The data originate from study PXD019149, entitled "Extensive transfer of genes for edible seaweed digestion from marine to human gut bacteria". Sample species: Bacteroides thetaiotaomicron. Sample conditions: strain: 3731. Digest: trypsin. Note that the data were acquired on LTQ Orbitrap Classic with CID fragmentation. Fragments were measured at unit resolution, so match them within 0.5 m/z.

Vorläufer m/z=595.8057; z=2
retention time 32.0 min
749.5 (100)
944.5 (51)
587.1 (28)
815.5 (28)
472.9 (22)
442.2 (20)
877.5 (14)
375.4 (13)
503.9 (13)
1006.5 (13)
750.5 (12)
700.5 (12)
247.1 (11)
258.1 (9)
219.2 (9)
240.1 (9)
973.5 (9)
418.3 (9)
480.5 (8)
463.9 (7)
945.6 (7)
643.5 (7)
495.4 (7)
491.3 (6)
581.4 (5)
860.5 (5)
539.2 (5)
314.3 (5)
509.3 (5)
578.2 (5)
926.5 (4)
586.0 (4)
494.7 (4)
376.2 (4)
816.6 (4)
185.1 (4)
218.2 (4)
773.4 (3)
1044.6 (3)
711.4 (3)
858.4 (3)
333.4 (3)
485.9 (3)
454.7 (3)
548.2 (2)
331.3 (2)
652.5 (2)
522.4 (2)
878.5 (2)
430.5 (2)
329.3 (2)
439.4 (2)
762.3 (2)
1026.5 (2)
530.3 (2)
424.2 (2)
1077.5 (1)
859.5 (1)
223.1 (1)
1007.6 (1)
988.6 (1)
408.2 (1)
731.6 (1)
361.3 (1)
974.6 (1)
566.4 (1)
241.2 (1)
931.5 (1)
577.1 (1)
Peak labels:
y2	218.2
y3	333.4
y4	480.5
y5	581.4
y6	652.5
y7	749.5
y7(2+)	375.4
y8	877.5
y9	1006.5
y9(2+)	503.9
b2	185.1
b3	314.3
b4	442.2
b7	711.4
b8	858.4
b9	973.5
b10	1044.6
y8-17	860.5
b5-17	522.4
precursor-18(2+)	587.1
y7 M+1	750.5
y8 M+1	878.5
b9 M+1	974.6
y9 M+1	1007.6
Interpretation: LAEQPATFDAK
How sure: 99%
Modified residues: none
Formula: C53H83N13O18
Calculated mass: 1189.5979 Da
Mass error: -0.9 ppm
Backbone bonds with an ion: 9 of 10
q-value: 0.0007
Measured neutral mass: 1189.597 Da